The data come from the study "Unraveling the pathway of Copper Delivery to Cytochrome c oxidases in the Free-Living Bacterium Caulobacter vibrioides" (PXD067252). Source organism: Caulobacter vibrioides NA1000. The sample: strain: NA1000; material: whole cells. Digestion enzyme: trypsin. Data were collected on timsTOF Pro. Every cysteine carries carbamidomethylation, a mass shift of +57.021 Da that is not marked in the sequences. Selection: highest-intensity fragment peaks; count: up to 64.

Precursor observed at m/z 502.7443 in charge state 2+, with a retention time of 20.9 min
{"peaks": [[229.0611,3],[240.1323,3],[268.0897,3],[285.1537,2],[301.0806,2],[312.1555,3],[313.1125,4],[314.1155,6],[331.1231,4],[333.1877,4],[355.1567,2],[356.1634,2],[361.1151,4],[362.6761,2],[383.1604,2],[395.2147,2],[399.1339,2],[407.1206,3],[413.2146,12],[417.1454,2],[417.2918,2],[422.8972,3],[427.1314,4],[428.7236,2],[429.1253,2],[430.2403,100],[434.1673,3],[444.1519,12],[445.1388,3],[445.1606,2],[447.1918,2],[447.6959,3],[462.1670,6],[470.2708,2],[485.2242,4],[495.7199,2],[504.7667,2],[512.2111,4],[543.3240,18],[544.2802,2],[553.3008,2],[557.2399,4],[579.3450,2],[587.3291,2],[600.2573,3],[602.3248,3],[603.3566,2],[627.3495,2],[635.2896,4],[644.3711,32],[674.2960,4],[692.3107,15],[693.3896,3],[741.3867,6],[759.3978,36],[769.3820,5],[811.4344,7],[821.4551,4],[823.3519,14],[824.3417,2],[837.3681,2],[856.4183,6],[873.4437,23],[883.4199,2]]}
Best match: MNDTIPSAR, 99%
Error: -1.6 ppm; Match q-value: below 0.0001; Protein match: Phosphate import ATP-binding protein PstB (pstB, B8GYG4); Protein positions: 75-83; Neutral mass: 1003.474 Da; Residues the ladder does not order: S7-R9
Peak assignments: [(229.06, "b2-NH3"), (313.11, "int NDT-H2O"), (331.12, "int NDT"), (333.19, "y3"), (361.12, "b3"), (413.21, "y4-NH3"), (430.24, "y4"), (434.17, "a4"), (444.15, "b4-H2O"), (445.14, "b4-NH3"), (462.17, "b4"), (543.32, "y5"), (557.24, "b5-H2O"), (627.35, "y6-NH3"), (644.37, "y6"), (741.39, "y7-H2O"), (759.40, "y7"), (856.42, "y8-NH3"), (873.44, "y8")]